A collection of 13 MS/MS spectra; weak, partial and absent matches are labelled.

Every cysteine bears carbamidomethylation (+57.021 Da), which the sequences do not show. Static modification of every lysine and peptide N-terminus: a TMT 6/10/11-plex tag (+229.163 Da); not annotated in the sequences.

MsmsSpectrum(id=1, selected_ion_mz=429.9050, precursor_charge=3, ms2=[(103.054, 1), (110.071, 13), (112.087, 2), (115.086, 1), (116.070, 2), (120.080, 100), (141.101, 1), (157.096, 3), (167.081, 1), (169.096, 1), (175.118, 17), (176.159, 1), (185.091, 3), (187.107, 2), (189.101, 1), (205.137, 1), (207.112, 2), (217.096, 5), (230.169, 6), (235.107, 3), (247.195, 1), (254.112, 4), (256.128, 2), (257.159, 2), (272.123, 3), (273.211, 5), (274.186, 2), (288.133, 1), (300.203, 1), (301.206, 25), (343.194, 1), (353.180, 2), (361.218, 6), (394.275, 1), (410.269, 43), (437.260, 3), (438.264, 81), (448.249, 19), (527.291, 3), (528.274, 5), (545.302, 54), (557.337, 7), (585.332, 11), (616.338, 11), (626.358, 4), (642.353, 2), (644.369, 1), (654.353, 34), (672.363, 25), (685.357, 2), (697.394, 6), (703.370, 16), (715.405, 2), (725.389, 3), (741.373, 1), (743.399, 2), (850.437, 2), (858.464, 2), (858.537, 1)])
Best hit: AHFSAPSSVR (almost certain)
Annotated peaks:
Imm-H: 110.071
Imm-R-17: 112.087
Imm-F: 120.080
int. AP-28: 141.101
int. PS-28: 157.096
int. PS-18: 167.081
int. AP: 169.096
y1: 175.118
int. PS: 185.091
int. SV: 187.107
int. FS-28: 207.112
int. FS-18: 217.096
intact tag: 230.169
int. FS: 235.107
int. PSS-18: 254.112
int. SAP: 256.128
y2-17: 257.159
int. PSS: 272.123
a1: 273.211
y2: 274.186
b1: 301.206
y3: 361.218
a2: 410.269
b2: 438.264
y4: 448.249
y5-18: 527.291
y5-17: 528.274
y5: 545.302
a3: 557.337
b3: 585.332
y6: 616.338
a4: 644.369
b4-18: 654.353
b4: 672.363
y7-18: 685.357
y7: 703.370
a5: 715.405
b5-18: 725.389
b5: 743.399
y8: 850.437

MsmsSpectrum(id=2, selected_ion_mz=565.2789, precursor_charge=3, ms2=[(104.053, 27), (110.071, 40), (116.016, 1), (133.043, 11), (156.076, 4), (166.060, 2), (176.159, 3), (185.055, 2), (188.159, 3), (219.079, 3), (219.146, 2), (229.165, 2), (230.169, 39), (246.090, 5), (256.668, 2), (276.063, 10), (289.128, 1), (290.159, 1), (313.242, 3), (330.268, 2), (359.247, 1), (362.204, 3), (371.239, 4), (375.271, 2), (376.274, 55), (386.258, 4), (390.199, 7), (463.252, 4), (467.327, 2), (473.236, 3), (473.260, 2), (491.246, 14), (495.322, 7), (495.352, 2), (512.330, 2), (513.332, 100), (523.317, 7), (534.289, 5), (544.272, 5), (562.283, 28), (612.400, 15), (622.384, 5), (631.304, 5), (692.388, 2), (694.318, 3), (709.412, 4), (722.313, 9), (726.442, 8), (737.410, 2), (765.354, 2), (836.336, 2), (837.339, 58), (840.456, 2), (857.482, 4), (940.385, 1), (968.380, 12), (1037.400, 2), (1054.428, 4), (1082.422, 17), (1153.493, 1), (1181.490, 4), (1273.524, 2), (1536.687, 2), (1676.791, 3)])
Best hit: CTACDMNVHK (almost certain)
Annotated peaks:
Imm-M: 104.053
Imm-H: 110.071
Imm-C(cam): 133.043
intact tag: 230.169
int. MN: 246.090
int. CD: 276.063
y1-17: 359.247
a1: 362.204
y1: 376.274
b1: 390.199
a2: 463.252
b2-18: 473.236
b2: 491.246
y2-18: 495.322
y2: 513.332
a3: 534.289
b3-18: 544.272
b3: 562.283
y3: 612.400
a4: 694.318
y4-17: 709.412
b4: 722.313
y4: 726.442
b5: 837.339
y5-17: 840.456
y5: 857.482
a6: 940.385
b6: 968.380
a7: 1054.428
b7: 1082.422
a8: 1153.493
b8: 1181.490

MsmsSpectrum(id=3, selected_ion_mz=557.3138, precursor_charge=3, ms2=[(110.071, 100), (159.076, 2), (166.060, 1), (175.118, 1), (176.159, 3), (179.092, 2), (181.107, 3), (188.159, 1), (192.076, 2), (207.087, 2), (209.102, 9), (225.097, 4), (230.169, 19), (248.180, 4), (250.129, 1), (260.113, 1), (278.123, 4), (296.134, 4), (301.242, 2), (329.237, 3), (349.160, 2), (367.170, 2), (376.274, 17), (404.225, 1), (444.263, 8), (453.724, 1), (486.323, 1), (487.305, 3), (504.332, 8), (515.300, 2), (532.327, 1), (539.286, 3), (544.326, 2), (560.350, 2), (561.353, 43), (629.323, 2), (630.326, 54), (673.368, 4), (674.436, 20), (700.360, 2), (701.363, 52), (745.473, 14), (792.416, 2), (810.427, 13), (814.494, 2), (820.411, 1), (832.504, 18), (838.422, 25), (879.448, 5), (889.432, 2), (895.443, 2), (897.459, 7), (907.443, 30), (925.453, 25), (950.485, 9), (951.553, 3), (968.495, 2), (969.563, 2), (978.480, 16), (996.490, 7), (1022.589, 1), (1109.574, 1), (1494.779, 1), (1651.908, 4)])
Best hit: VDADAHSALGQK (almost certain)
Annotated peaks:
Imm-H: 110.071
int. SA: 159.076
int. AH-28: 181.107
int. HS-18: 207.087
int. AH: 209.102
int. HS: 225.097
intact tag: 230.169
int. AHS-18: 278.123
int. AHS: 296.134
a1: 301.242
b1: 329.237
int. AHSA: 367.170
y1: 376.274
b2: 444.263
y2-18: 486.323
a3: 487.305
y2: 504.332
b3: 515.300
y3-17: 544.326
y3: 561.353
b4: 630.326
a5: 673.368
y4: 674.436
b5: 701.363
y5: 745.473
a6: 810.427
y6-18: 814.494
b6-18: 820.411
y6: 832.504
b6: 838.422
a7: 897.459
b7-18: 907.443
b7: 925.453
y7-18: 951.553
a8: 968.495
y7: 969.563
b8-18: 978.480
b8: 996.490
y8-18: 1022.589
b9: 1109.574

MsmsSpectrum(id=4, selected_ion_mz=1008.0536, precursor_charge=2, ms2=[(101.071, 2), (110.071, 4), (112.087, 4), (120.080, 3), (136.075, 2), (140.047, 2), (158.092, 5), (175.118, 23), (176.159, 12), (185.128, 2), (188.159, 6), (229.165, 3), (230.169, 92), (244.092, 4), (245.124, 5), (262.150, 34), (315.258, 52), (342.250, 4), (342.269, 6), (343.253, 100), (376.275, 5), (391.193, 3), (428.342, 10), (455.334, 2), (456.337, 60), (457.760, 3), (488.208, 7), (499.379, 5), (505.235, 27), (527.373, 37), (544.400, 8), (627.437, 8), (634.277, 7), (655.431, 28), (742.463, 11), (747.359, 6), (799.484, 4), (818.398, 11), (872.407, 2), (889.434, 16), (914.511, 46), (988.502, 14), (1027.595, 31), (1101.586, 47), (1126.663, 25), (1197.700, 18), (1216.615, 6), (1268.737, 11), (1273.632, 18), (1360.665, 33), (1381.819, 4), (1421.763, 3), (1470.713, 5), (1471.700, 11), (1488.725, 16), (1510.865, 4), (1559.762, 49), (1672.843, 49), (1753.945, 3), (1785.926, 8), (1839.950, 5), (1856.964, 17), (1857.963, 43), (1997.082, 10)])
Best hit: IIAQSGDIVAAIENESR (almost certain)
Annotated peaks:
Imm-Q: 101.071
Imm-R-17: 112.087
y1-17: 158.092
y1: 175.118
int. IA: 185.128
intact tag: 230.169
int. EN: 244.092
y2-17: 245.124
y2: 262.150
a1: 315.258
b1: 343.253
y3: 391.193
a2: 428.342
b2: 456.337
y4-17: 488.208
a3: 499.379
y4: 505.235
b3: 527.373
a4: 627.437
y5: 634.277
b4: 655.431
b5: 742.463
y6: 747.359
b6: 799.484
y7: 818.398
y8-17: 872.407
y8: 889.434
b7: 914.511
y9: 988.502
b8: 1027.595
y10: 1101.586
b9: 1126.663
b10: 1197.700
y11: 1216.615
b11: 1268.737
y12: 1273.632
y13: 1360.665
b12: 1381.819
y14-18: 1470.713
y14-17: 1471.700
y14: 1488.725
b13: 1510.865
y15: 1559.762
y16: 1672.843
b15: 1753.945

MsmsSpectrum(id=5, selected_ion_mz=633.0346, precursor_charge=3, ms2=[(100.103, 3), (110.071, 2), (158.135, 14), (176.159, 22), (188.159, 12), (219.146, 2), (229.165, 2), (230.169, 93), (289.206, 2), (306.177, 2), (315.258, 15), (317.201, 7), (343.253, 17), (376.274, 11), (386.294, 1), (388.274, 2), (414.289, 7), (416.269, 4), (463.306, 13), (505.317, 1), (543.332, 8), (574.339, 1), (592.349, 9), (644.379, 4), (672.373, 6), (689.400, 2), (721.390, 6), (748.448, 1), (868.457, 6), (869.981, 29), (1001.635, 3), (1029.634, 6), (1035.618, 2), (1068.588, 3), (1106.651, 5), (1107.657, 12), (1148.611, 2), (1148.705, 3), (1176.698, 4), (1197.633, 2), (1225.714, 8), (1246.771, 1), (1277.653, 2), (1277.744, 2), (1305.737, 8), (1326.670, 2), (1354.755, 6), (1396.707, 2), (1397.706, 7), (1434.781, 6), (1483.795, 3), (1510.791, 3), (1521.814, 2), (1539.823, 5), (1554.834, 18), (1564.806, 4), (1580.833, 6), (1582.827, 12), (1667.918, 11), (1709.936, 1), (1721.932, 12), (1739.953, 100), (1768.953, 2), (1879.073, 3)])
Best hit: IAEEKFEESK (almost certain)
Annotated peaks:
intact tag: 230.169
a1: 315.258
b1: 343.253
y1: 376.274
a2: 386.294
b2: 414.289
y2: 463.306
b3: 543.332
y3-18: 574.339
y3: 592.349
a4: 644.379
b4: 672.373
y4: 721.390
y5: 868.457
a5: 1001.635
b5: 1029.634
a6: 1148.705
b6: 1176.698
y6: 1225.714
a7: 1277.744
b7: 1305.737
y7: 1354.755
b8: 1434.781
y8: 1483.795
b9: 1521.814
y9: 1554.834

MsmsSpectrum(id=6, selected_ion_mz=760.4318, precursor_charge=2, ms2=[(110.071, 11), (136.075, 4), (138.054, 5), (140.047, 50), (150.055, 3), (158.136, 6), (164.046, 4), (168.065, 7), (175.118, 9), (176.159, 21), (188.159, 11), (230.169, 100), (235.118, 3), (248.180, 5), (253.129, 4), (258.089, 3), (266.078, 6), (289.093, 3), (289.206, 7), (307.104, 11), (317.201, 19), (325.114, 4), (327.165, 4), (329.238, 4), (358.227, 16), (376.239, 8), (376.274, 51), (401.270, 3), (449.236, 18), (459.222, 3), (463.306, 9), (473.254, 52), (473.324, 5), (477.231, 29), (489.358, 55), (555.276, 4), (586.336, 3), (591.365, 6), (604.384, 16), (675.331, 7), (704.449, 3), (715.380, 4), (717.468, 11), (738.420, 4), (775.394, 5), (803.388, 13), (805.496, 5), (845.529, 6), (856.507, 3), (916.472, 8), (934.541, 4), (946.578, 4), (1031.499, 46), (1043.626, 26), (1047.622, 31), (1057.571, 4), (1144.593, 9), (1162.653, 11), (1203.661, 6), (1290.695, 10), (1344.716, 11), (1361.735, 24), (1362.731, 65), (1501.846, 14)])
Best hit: SCPTQLDIK (almost certain)
Annotated peaks:
intact tag: 230.169
a1: 289.206
b1: 317.201
int. PTQ: 327.165
y1: 376.274
a2: 449.236
b2-18: 459.222
b2: 477.231
y2: 489.358
int. PTQLD: 555.276
y3: 604.384
b4: 675.331
y4: 717.468
a5: 775.394
b5: 803.388
y5: 845.529
b6: 916.472
y6: 946.578
b7: 1031.499
y7: 1043.626
b8: 1144.593
y8: 1203.661

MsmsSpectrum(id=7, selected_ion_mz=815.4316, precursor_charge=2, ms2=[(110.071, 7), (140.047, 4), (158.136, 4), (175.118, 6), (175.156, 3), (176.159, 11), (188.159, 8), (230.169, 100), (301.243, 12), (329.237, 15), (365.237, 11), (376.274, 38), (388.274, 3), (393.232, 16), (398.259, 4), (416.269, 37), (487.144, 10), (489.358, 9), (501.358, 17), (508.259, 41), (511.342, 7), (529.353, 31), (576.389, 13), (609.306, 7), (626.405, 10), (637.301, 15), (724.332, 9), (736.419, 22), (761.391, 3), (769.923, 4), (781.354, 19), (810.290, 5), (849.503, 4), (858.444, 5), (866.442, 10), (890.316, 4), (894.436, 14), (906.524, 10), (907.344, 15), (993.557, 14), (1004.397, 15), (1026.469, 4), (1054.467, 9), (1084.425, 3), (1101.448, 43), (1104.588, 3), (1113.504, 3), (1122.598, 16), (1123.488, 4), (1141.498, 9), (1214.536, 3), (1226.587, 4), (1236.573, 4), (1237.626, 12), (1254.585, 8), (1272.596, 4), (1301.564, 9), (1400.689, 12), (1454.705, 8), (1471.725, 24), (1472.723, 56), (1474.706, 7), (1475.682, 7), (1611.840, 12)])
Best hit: YDESGICSLK (almost certain)
Annotated peaks:
intact tag: 230.169
a1: 365.237
y1: 376.274
b1: 393.232
y2: 489.358
b2: 508.259
y3: 576.389
a3: 609.306
b3: 637.301
b4: 724.332
y4: 736.419
b5: 781.354
y5: 849.503
a6: 866.442
b6: 894.436
y6: 906.524
y7: 993.557
a7: 1026.469
b7: 1054.467
y8-18: 1104.588
a8: 1113.504
y8: 1122.598
b8-18: 1123.488
b8: 1141.498
a9: 1226.587
b9-18: 1236.573
y9: 1237.626
b9: 1254.585

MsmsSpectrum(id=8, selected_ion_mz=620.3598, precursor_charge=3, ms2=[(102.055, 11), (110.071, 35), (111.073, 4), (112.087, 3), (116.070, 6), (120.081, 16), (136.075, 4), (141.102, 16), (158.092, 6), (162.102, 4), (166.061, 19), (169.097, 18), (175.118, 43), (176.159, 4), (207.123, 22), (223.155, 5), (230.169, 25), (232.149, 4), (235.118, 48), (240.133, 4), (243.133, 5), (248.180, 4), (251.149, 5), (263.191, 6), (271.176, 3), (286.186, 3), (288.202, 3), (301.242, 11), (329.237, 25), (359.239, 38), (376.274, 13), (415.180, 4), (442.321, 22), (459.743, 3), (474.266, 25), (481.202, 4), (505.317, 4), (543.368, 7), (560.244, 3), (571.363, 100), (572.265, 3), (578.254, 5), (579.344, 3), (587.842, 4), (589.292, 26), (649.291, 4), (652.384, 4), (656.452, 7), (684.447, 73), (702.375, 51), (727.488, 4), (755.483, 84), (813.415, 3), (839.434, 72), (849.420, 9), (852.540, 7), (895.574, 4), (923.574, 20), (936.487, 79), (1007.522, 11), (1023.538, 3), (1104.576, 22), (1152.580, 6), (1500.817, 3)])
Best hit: VIEIAPAPHLDDAIR (almost certain)
Annotated peaks:
Imm-E: 102.055
Imm-H: 110.071
Imm-H isotope: 111.073
Imm-R-17: 112.087
int. AP-28: 141.102
y1-17: 158.092
int. AP: 169.097
y1: 175.118
int. PH-28: 207.123
int. HL-28: 223.155
intact tag: 230.169
int. PH: 235.118
int. APA: 240.133
int. IE: 243.133
int. HL: 251.149
y2-17: 271.176
y2: 288.202
a1: 301.242
b1: 329.237
y3: 359.239
int. LDDA: 415.180
b2: 442.321
y8-18^2+: 459.743
y4: 474.266
int. HLDD: 481.202
a3: 543.368
b3: 571.363
y5-17: 572.265
int. PHLDD: 578.254
b9^2+: 579.344
y5: 589.292
int. PHLDDA: 649.291
a4: 656.452
b4: 684.447
y6: 702.375
a5: 727.488
b5: 755.483
y7: 839.434
b6: 852.540
a7: 895.574
b7: 923.574
y8: 936.487
y9: 1007.522
y10: 1104.576
b12: 1500.817

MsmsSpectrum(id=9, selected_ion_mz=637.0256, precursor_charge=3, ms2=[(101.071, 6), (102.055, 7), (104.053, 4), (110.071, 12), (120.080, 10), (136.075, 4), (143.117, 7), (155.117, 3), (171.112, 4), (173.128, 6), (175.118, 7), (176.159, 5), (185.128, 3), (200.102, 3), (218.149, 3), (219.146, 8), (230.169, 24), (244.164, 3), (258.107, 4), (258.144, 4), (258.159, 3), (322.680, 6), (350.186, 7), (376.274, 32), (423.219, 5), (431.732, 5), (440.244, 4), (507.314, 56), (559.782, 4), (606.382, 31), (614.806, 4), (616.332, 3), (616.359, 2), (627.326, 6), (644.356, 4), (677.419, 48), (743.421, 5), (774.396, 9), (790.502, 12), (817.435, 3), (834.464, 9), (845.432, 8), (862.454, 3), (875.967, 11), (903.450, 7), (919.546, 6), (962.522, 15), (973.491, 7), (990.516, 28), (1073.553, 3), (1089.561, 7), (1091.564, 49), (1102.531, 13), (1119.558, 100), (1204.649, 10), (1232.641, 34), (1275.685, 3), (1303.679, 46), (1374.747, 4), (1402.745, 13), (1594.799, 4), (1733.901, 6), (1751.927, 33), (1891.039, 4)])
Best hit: EREFAQEIAVMK (highly likely)
Annotated peaks:
Imm-Q: 101.071
Imm-E: 102.055
Imm-M: 104.053
Imm-F: 120.080
int. AV-28: 143.117
int. AV: 171.112
int. IA: 185.128
int. AQ: 200.102
intact tag: 230.169
int. QE: 258.107
b2^2+: 258.159
b3^2+: 322.680
y1: 376.274
b5-17^2+: 423.219
b5^2+: 431.732
y2: 507.314
y3: 606.382
a3: 616.359
b3-17: 627.326
b3: 644.356
y4: 677.419
b4-17: 774.396
y5: 790.502
a5: 834.464
b5-17: 845.432
b5: 862.454
y6: 919.546
a6: 962.522
b6-17: 973.491
b6: 990.516
a7: 1091.564
b7-17: 1102.531
b7: 1119.558
a8: 1204.649
b8: 1232.641
a9: 1275.685
b9: 1303.679
a10: 1374.747
b10: 1402.745

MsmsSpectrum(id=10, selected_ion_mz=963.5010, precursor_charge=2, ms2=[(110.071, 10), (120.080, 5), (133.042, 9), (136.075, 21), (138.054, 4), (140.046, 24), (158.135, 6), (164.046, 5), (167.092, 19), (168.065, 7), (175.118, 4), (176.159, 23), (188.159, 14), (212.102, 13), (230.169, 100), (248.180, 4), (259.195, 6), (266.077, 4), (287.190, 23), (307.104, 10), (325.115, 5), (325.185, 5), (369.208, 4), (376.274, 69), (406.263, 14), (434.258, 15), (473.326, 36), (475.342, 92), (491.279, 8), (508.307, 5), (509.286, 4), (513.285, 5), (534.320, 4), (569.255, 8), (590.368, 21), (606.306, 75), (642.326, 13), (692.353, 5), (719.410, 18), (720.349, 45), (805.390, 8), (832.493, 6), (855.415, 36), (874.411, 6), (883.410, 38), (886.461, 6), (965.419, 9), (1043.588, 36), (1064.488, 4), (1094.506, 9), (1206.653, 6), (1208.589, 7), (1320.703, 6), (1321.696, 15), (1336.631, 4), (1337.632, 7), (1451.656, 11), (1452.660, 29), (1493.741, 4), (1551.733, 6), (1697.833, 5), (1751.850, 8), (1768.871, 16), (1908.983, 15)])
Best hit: GFGDNYPNIEDVK (almost certain)
Annotated peaks:
Imm-F: 120.080
Imm-Y: 136.075
int. PN: 212.102
intact tag: 230.169
a1: 259.195
b1: 287.190
int. PNI: 325.185
y1: 376.274
a2: 406.263
b2: 434.258
y2: 475.342
b3: 491.279
int. PNIED: 569.255
y3: 590.368
b4: 606.306
a5: 692.353
y4: 719.410
b5: 720.349
y5: 832.493
a6: 855.415
b6: 883.410
y7: 1043.588
b8: 1094.506
y8: 1206.653
y9: 1320.703
b10: 1336.631
b11: 1451.656

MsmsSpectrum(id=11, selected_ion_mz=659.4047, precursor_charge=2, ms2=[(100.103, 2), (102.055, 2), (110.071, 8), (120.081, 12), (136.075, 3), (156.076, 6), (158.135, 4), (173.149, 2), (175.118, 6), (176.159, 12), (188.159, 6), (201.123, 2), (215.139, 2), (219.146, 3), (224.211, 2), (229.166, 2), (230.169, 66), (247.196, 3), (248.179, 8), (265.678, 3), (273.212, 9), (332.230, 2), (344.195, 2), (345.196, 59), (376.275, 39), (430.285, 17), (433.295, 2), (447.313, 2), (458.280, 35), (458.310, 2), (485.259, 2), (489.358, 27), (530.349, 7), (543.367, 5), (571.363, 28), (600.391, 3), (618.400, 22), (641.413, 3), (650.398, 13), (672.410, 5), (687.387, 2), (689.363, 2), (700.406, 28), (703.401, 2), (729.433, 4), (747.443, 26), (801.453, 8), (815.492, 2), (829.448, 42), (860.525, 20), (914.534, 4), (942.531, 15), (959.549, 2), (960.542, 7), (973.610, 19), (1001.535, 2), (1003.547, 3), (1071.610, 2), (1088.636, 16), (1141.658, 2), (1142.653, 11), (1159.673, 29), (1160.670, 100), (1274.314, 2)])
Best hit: DIIEELK (about even) or DLLEELK (less likely) or DLLEEIK (less likely)
Annotated peaks for the leading candidate:
Imm-E: 102.055
intact tag: 230.169
b1: 345.196
y1: 376.275
a2: 430.285
b2: 458.280
int. IIEE: 485.259
y2: 489.358
a3: 543.367
b3: 571.363
y3-18: 600.391
y3: 618.400
precursor-18^2+: 650.398
a4: 672.410
b4: 700.406
y4-18: 729.433
y4: 747.443
a5: 801.453
b5: 829.448
y5: 860.525
a6: 914.534
b6: 942.531
y6: 973.610

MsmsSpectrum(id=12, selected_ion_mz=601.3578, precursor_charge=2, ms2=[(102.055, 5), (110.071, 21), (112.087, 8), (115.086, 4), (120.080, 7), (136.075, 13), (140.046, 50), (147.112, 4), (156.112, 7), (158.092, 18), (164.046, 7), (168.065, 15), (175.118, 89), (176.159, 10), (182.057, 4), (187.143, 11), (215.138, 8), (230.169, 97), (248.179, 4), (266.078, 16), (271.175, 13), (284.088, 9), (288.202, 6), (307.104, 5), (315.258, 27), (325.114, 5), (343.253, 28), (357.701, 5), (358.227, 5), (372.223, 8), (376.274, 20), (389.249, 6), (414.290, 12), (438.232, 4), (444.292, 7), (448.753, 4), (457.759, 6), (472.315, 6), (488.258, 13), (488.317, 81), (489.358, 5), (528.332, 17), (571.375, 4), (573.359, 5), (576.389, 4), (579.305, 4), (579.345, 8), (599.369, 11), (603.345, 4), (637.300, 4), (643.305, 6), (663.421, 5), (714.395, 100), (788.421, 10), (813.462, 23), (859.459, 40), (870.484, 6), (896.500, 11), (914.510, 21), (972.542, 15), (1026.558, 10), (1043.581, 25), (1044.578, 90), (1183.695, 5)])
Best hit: IANADVTLR (almost certain)
Annotated peaks:
Imm-R-17: 112.087
y1-17: 158.092
y1: 175.118
int. TL-28: 187.143
int. TL: 215.138
intact tag: 230.169
y2-17: 271.175
y2: 288.202
a1: 315.258
b1: 343.253
y3-17: 372.223
y3: 389.249
b2: 414.290
y4: 488.317
b3: 528.332
a4: 571.375
b4: 599.369
y5: 603.345
b5: 714.395
y7: 788.421
b6: 813.462
y8: 859.459
b7-18: 896.500
b7: 914.510

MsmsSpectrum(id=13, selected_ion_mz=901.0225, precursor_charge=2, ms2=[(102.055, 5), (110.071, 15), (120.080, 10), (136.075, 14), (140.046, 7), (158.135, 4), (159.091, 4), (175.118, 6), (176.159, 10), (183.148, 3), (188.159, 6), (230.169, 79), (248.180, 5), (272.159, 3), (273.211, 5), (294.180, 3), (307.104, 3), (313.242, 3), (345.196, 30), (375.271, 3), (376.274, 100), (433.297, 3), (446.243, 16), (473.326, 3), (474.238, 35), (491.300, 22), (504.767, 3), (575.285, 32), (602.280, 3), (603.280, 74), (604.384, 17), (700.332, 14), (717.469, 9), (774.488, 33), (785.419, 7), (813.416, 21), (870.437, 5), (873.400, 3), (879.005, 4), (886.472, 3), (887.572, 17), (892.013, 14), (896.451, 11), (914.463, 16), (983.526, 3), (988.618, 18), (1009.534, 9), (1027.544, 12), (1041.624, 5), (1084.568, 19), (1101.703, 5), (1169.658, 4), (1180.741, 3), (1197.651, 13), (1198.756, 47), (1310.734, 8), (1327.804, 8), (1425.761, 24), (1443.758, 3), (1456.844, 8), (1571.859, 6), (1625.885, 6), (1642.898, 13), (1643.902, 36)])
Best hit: DEEPLTLGLLDK (almost certain)
Annotated peaks:
Imm-E: 102.055
intact tag: 230.169
int. TLG: 272.159
b1: 345.196
y1: 376.274
a2: 446.243
b2: 474.238
y2: 491.300
a3: 575.285
b3: 603.280
y3: 604.384
b4: 700.332
y4: 717.469
y5: 774.488
a5: 785.419
b5: 813.416
a6: 886.472
y6: 887.572
precursor-18^2+: 892.013
b6-18: 896.451
b6: 914.463
y7: 988.618
b7-18: 1009.534
b7: 1027.544
b8: 1084.568
y8: 1101.703
a9: 1169.658
y9-18: 1180.741
b9: 1197.651
y9: 1198.756
b10: 1310.734
y10: 1327.804
b11: 1425.761
y11: 1456.844

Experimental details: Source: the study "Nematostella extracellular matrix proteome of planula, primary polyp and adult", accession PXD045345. The sample under study is from Nematostella vectensis. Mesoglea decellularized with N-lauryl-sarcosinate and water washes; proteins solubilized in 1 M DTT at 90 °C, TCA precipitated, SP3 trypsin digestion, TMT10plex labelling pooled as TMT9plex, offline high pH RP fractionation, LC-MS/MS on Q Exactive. The digestion used trypsin. Mass spectrometer used: Q Exactive.